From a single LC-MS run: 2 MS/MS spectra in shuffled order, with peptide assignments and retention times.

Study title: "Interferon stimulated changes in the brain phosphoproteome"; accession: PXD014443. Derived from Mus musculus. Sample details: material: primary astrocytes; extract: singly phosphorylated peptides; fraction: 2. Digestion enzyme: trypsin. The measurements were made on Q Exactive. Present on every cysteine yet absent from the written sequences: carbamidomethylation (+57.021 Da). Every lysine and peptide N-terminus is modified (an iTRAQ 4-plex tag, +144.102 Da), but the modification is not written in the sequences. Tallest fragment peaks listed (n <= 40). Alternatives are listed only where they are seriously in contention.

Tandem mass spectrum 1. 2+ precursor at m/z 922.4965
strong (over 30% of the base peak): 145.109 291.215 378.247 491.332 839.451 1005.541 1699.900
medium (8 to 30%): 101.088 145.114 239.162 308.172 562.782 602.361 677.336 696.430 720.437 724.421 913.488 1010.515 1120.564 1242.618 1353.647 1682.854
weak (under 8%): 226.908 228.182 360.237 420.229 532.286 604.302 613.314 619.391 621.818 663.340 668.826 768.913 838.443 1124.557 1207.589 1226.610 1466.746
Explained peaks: 291.215 y(1), 378.247 y(2), 491.332 y(3), 619.391 y(4), 720.437 y(5), 1005.541 y(8), 1120.564 y(9), 768.913 y(12)^2, 308.172 b(1), 724.421 b(4), 839.451 b(5), 1010.515 b(7), 1124.557 b(8), 562.782 b(8)^2, 677.336 b(10)^2, 1466.746 b(11), 360.237 y(2)-H2O, 602.361 y(4)-NH3, 1207.589 b(9)-H2O, 604.302 b(9)-H2O^2, 668.826 b(10)-NH3^2, 696.430 a(4), 913.488 prec-H2O^2, 532.286 int. SGKD, 145.109 tag ion
Peptide call: YSGKDGNNTQLSK
ID confidence: firm
Elution time: 50.9 minutes

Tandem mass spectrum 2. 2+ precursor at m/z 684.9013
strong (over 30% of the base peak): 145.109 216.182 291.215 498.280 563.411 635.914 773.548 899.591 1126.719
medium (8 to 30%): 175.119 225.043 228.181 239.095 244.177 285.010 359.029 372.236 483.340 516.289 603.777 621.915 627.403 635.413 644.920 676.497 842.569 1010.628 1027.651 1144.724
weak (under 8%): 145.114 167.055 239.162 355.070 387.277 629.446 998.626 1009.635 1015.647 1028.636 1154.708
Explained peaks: 291.215 y(1), 563.411 y(2), 676.497 y(3), 773.548 y(4), 387.277 y(4)^2, 244.177 b(1), 372.236 b(2), 842.569 y(5)-H3PO4, 899.591 y(6)-H3PO4, 1027.651 y(7)-H3PO4, 498.280 b(4)-H3PO4, 216.182 a(1), 635.914 prec-H3PO4^2, 483.340 int. PLK, 145.109 tag ion
Peptide call: VQGS(+79.97)PLKK
ID confidence: firm
Elution time: 51.6 minutes